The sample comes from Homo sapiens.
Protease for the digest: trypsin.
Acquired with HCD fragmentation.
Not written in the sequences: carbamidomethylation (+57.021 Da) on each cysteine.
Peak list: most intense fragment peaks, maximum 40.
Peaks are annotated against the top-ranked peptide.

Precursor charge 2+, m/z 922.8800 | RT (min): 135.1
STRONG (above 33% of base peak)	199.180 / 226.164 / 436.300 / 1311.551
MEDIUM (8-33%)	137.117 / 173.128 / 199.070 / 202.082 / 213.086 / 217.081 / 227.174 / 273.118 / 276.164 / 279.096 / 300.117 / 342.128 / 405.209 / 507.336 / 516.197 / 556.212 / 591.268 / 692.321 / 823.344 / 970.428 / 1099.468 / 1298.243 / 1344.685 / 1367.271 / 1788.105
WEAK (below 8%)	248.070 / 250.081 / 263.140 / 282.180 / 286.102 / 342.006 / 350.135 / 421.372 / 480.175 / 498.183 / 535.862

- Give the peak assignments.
  199.070 = b2-H2O+; 217.081 = b2+; 276.164 = y2+; 286.102 = b3-H2O+; 342.128 = PDQ(deam) internal; 405.209 = y3+; 516.197 = b5-H2O+; 591.268 = y5+; 692.321 = y6+; 970.428 = y8+; 1099.468 = y9+; 1311.551 = y11+

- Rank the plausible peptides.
  * ESSETPDQ(deam)FMTADETR: 0.99

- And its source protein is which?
  CD44 antigen (CD44, P16070), residues 716 to 731.